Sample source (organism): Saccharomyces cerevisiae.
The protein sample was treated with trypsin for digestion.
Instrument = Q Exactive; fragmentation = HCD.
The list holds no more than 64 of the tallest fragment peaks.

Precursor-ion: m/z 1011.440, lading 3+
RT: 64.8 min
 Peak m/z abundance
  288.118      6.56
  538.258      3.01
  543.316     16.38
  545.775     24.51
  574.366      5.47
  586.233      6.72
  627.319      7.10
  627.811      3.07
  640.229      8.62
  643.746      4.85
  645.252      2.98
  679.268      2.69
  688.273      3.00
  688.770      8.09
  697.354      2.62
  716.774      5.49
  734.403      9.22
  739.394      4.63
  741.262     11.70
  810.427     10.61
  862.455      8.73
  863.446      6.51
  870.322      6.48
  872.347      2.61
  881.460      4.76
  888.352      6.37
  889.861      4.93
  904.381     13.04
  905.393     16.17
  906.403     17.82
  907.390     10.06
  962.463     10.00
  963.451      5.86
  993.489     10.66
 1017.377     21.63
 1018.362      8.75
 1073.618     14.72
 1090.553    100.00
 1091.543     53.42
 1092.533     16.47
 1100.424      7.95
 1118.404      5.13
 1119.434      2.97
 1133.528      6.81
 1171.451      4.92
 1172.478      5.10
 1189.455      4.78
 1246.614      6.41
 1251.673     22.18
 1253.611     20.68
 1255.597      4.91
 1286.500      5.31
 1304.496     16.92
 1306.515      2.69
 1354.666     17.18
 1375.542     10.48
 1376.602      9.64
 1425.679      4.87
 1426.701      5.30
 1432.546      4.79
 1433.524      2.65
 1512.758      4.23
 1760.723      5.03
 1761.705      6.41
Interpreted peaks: {"internal-TAD": 288.118, "y9++": 545.775, "y5+": 574.366, "y10++": 627.319, "b12++": 688.770, "y6+": 734.403, "y7+": 862.455, "y8+": 993.489, "b8+": 1018.362, "y9+": 1090.553, "b9+": 1119.434, "y10+": 1253.611, "y11+": 1354.666, "y12+": 1425.679, "b13+": 1433.524, "y13+": 1512.758, "b17-H2O+": 1761.705}
Sequence: [+43.0058]-SDEEHTFETADAGSSATYPMQC[+57.0215]SALRK
How sure: low
Observed mass: 3031.298 Da